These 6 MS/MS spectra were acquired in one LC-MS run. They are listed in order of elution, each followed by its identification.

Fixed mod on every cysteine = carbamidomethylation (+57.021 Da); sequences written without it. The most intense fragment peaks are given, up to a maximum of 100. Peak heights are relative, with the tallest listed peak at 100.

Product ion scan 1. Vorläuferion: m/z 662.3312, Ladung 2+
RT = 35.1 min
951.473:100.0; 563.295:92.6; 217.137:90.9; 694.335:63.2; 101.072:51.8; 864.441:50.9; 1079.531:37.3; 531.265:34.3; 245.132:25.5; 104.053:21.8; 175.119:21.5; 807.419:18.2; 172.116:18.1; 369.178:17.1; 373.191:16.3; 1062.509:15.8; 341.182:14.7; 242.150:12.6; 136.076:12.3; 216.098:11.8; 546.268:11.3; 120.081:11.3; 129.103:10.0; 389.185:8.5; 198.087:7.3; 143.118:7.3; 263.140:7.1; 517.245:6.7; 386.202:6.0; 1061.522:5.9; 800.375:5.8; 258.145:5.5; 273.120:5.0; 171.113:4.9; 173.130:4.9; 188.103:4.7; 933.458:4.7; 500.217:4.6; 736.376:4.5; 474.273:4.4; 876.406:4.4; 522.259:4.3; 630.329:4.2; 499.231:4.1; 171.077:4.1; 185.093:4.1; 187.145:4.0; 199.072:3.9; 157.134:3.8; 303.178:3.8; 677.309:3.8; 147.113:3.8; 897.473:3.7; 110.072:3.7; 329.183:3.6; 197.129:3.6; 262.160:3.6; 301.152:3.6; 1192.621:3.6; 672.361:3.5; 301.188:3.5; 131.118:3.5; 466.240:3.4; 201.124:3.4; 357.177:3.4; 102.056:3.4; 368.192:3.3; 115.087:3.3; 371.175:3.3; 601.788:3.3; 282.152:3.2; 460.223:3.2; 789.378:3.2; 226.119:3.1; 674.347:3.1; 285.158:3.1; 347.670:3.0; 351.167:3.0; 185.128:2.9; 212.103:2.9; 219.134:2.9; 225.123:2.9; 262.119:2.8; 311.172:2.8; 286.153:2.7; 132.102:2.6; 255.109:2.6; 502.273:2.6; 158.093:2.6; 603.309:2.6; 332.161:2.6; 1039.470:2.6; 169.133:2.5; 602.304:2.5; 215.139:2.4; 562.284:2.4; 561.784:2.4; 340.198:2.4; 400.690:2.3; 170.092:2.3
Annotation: y1+ 175.12 | y2+ 303.18 | y3+ 466.24 | y4+ 563.30 | y5+ 694.34 | y5++ 347.67 | y6+ 807.42 | y7+ 864.44 | y8+ 951.47 | y9+ 1079.53 | y10+ 1192.62 | b2+ 245.13 | b3+ 373.19 | b4+ 460.22 | b5+ 517.25 | b6+ 630.33 | y1-NH3+ 158.09 | y2-NH3+ 286.15 | y4-NH3+ 546.27 | y5-NH3+ 677.31 | y8-H2O+ 933.46 | y9-H2O+ 1061.52 | y9-NH3+ 1062.51 | y9-H2O++ 531.27 | b5-H2O+ 499.23 | b5-NH3+ 500.22 | a2+ 217.14 | internal GI-CO 143.12 | internal GI 171.11 | internal QS-CO 188.10 | internal QS-H2O 198.09 | internal QS 216.10 | internal LQ 242.15 | internal QSG-H2O 255.11 | internal SGI 258.15 | internal QSG 273.12 | internal LQS-H2O 311.17 | internal LQS 329.18 | internal LQSG 386.20 | internal PYQ 389.19 | Q immonium 101.07 | M immonium 104.05 | Y immonium 136.08
Best match: MLQSGIMPYQR (high, 99%)
Precursor mass error: +0.3 ppm
Intensity explained: 76%
Protein's organism: Photorhabdus laumondii

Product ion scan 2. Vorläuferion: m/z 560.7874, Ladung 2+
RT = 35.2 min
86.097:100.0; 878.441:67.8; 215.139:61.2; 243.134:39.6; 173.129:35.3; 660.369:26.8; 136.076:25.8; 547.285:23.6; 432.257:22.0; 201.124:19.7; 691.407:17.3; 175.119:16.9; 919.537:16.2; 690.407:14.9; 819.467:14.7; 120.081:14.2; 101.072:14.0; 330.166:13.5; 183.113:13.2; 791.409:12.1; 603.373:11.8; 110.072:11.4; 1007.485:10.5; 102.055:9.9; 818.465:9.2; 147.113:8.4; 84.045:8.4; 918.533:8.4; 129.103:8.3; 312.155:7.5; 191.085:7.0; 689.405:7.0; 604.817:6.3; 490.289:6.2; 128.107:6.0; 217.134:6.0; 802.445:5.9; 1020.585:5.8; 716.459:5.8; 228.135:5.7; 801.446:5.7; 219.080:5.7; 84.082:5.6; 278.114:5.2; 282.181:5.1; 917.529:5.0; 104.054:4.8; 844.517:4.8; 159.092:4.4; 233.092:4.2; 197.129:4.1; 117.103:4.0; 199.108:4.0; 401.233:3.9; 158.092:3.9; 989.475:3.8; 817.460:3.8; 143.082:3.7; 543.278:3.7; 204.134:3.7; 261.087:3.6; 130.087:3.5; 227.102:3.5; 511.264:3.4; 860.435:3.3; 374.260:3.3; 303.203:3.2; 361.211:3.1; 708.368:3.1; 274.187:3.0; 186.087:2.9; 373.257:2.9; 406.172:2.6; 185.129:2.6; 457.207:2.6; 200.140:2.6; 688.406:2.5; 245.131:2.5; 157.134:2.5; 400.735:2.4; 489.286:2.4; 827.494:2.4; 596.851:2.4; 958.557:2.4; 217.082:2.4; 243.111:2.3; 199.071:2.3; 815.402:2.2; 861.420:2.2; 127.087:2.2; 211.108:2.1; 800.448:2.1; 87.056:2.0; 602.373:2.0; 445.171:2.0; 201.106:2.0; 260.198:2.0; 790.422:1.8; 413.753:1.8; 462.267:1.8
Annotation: y1+ 175.12 | y2+ 274.19 | y4+ 432.26 | y5+ 547.29 | y6+ 660.37 | y7+ 791.41 | y8+ 878.44 | y9+ 1007.49 | b2+ 243.13 | b3+ 330.17 | y1-NH3+ 158.09 | y8-H2O+ 860.44 | y8-NH3+ 861.42 | y9-H2O+ 989.48 | b3-H2O+ 312.16 | a2+ 215.14 | internal SM-CO 191.09 | internal ES-H2O 199.07 | internal ES 217.08 | internal ML-CO 217.13 | internal SM 219.08 | internal ML 245.13 | E-H2O immonium 84.05 | L/I immonium 86.10 | E immonium 102.06 | M immonium 104.05
Best match: LESMLDASVR (high, 99%)
Precursor mass error: +0.7 ppm
Intensity explained: 51%
Protein's organism: Photorhabdus laumondii

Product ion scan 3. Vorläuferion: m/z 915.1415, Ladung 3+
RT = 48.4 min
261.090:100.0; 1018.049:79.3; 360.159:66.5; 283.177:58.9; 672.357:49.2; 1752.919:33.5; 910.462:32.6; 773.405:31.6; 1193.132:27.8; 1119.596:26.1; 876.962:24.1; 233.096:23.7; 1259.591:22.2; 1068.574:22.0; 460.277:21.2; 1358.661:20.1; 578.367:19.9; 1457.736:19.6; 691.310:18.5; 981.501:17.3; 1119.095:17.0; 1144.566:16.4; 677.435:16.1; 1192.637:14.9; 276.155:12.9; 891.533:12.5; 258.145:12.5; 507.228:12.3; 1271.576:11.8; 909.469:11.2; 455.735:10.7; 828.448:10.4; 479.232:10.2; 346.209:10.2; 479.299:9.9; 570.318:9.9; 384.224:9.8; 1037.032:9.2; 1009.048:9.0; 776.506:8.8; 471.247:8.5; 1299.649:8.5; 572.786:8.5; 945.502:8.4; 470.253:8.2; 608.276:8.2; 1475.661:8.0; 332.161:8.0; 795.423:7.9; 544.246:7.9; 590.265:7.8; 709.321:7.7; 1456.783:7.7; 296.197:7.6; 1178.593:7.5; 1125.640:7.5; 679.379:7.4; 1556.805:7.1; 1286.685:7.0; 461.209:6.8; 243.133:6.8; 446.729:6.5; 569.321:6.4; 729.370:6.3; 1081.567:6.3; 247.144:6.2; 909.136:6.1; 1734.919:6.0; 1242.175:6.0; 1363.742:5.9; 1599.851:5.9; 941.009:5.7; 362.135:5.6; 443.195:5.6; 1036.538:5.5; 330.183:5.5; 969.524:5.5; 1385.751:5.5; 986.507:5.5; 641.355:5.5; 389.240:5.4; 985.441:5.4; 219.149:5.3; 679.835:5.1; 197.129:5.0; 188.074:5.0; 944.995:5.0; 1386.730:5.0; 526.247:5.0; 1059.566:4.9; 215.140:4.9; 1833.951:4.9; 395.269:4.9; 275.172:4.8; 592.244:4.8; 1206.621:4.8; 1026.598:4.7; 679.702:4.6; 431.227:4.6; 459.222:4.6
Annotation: y2+ 276.16 | y3+ 389.24 | y4+ 460.28 | y6+ 672.36 | y7+ 773.41 | y8+ 910.46 | y8++ 455.74 | y9+ 981.50 | y10+ 1144.57 | y10++ 572.79 | y11+ 1259.59 | y12+ 1358.66 | y12++ 679.84 | y13+ 1457.74 | y13++ 729.37 | y14+ 1556.81 | y16+ 1752.92 | y16++ 876.96 | y17++ 941.01 | y18++ 969.52 | y19++ 1018.05 | y20++ 1068.57 | y21++ 1119.10 | y22++ 1192.64 | y22+++ 795.42 | y23++ 1242.18 | y23+++ 828.45 | b2+ 261.09 | b3+ 360.16 | b4+ 507.23 | b5+ 608.28 | b6+ 709.32 | b12+ 1286.69 | b13+ 1385.75 | b15+ 1599.85 | b17+ 1833.95 | b19++ 1036.54 | y2-H2O+ 258.15 | y8-H2O++ 446.73 | y16-H2O+ 1734.92 | y19-H2O++ 1009.05 | y20-H2O++ 1059.57 | b5-H2O+ 590.27 | b6-H2O+ 691.31 | a2+ 233.10 | a3+ 332.16 | a4+ 479.23 | p-H2O+++ 909.14 | p-NH3+++ 909.47 | internal PV 197.13 | internal LE-CO 215.14 | internal VF-CO 219.15 | internal LE 243.13 | internal VF 247.14 | internal PGK 283.18 | internal PVV 296.20 | internal TPGK 384.22 | internal PVVV 395.27 | internal PGKPV 479.30 | internal PDALE 526.25 | internal PGKPVV 578.37 | b19++ 13C 1037.03 | y21++ 13C 1119.60 | y22++ 13C 1193.13
Best match: MEVFTTPGKPVVVVDYAHTPDALEK (high, 99%)
Precursor mass error: +3.2 ppm
Intensity explained: 81%
Protein's organism: Photorhabdus laumondii

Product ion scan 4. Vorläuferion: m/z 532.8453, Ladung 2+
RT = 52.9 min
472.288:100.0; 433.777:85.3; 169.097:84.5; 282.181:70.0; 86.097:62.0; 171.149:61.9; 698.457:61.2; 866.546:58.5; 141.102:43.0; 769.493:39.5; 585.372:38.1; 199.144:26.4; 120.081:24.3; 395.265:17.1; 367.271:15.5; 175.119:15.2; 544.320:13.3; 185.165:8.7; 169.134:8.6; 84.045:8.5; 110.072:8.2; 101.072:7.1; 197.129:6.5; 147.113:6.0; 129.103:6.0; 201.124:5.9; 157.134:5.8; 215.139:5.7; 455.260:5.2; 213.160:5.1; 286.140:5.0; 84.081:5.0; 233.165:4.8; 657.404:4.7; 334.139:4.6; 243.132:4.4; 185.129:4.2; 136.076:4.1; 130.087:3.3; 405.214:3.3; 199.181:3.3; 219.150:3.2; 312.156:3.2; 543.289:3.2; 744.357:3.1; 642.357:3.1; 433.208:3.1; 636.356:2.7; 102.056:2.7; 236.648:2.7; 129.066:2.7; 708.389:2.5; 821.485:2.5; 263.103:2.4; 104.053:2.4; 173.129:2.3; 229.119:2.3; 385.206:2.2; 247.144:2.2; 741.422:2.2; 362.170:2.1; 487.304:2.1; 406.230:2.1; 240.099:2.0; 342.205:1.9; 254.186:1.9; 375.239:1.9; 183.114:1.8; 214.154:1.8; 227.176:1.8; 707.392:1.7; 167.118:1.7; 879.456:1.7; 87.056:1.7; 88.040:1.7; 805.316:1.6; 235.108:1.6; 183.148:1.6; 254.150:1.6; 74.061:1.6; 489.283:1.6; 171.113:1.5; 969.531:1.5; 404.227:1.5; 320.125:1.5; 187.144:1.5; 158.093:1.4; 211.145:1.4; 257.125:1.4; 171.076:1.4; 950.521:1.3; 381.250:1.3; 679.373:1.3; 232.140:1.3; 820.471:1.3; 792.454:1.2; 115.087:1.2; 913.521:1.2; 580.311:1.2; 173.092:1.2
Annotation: y1+ 175.12 | y3+ 375.24 | y4+ 472.29 | y5+ 585.37 | y6+ 698.46 | y7+ 769.49 | y8+ 866.55 | y8++ 433.78 | b2+ 199.14 | y1-NH3+ 158.09 | y4-NH3+ 455.26 | a2+ 171.15 | internal PA-CO 141.10 | internal AL-CO 157.13 | internal PA 169.10 | internal VP-CO 169.13 | internal SL-CO 173.13 | internal SL-H2O 183.11 | internal LP-CO 183.15 | internal AL 185.13 | internal VP 197.13 | internal LL-CO 199.18 | internal SL 201.12 | internal LP 211.15 | internal LL 227.18 | internal PAL 282.18 | internal VPAL 381.25 | internal PALL 395.27 | L/I immonium 86.10
Best match: VVPALLPSLR (high, 99%)
Precursor mass error: +0.6 ppm
Intensity explained: 77%
Protein's organism: Photorhabdus laumondii

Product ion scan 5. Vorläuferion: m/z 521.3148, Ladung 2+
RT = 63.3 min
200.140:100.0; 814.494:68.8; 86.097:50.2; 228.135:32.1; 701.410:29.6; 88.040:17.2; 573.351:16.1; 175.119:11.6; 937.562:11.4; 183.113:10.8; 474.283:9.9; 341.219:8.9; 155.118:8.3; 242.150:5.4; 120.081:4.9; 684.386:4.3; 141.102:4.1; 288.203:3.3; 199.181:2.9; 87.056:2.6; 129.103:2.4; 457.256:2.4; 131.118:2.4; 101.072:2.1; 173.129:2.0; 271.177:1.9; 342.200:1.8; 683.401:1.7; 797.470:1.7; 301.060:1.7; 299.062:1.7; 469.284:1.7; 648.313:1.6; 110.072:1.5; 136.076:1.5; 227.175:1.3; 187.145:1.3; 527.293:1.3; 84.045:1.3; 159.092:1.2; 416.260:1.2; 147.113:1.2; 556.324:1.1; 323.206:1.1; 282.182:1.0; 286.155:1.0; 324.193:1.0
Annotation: y1+ 175.12 | y2+ 288.20 | y3+ 474.28 | y4+ 573.35 | y5+ 701.41 | y6+ 814.49 | b2+ 228.14 | b3+ 341.22 | y2-NH3+ 271.18 | y3-NH3+ 457.26 | y4-NH3+ 556.32 | y5-NH3+ 684.39 | y6-NH3+ 797.47 | b3-H2O+ 323.21 | b3-NH3+ 324.19 | a1+ 87.06 | a2+ 200.14 | internal IL-CO 199.18 | internal IL 227.18 | internal LQ 242.15 | internal VW 286.16 | internal LQVW 527.29 | Q-NH3 immonium 84.05 | L/I immonium 86.10 | Q immonium 101.07 | W immonium 159.09
Best match: NILQVWLR (high, 99%)
Precursor mass error: +1.9 ppm
Intensity explained: 82%
Protein's organism: Photorhabdus laumondii

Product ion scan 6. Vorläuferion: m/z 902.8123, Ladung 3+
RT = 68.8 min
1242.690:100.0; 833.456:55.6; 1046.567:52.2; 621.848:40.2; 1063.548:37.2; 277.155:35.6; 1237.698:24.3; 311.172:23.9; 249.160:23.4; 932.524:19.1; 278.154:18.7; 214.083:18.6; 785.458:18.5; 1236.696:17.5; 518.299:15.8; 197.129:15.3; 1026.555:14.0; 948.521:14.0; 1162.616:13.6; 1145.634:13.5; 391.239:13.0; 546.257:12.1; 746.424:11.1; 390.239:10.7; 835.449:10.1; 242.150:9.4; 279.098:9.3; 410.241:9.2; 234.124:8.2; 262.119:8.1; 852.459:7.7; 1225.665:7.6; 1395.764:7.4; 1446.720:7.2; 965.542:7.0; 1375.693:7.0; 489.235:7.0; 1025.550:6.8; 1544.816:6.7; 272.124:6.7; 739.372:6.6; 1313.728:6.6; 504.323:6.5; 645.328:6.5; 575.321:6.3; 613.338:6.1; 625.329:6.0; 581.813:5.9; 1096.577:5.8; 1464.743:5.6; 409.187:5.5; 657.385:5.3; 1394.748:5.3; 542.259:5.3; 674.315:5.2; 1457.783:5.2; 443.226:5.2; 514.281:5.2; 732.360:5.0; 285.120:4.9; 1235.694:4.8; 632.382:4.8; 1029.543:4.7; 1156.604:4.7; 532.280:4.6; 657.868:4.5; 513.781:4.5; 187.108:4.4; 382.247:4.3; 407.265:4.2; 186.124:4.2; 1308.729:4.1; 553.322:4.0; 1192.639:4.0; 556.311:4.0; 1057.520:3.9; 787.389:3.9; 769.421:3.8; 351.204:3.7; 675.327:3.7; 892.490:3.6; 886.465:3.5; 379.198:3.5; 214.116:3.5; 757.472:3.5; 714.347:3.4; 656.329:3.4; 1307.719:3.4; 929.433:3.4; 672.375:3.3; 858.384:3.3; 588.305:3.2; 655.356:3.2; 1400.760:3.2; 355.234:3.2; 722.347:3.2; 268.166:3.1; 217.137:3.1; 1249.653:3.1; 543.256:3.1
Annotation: y2+ 278.15 | y3+ 391.24 | y4+ 504.32 | y5+ 632.38 | y6+ 746.42 | y7+ 833.46 | y8+ 932.52 | y9+ 1046.57 | y10+ 1145.63 | y11+ 1242.69 | y11++ 621.85 | y12+ 1313.73 | y13+ 1400.76 | y14+ 1457.78 | y15+ 1544.82 | b2+ 277.16 | b3+ 390.24 | b4+ 518.30 | b5+ 575.32 | b6+ 672.38 | b7+ 785.46 | b8+ 948.52 | b9+ 1063.55 | b10+ 1162.62 | b11+ 1249.65 | b14+ 1464.74 | y9-NH3+ 1029.54 | y11-NH3+ 1225.67 | y11-NH3++ 613.34 | b13-H2O+ 1375.69 | b14-H2O+ 1446.72 | a2+ 249.16 | a7+ 757.47 | internal VN-CO 186.12 | internal VS 187.11 | internal PV 197.13 | internal VN 214.12 | internal LQ 242.15 | internal GPI 268.17 | internal YD 279.10 | internal PVN 311.17 | internal LLQ 355.23 | internal PVNV 410.24 | internal SNQL 443.23 | internal PIYD 489.24 | internal PIYDV 588.31 | internal PIYDVS 675.33
Best match: YLLQGPIYDVSGSAPVNVSNQLLMK (high, 99%)
Precursor mass error: +1.9 ppm
Intensity explained: 68%
Protein's organism: Photorhabdus laumondii
Probable second peptide in the scan: NFFSAPIPFLDHQLR, charge 2, m/z 901.47; its peaks: b2+ 262.12 | b3+ 409.19 | y4+ 553.32 | y8+ 1025.55 | y10+ 1235.69

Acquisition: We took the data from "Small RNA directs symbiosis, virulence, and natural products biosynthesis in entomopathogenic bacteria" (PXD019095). The specimen is from Photorhabdus laumondii. Protease: trypsin. Mass spectrometer: Q Exactive.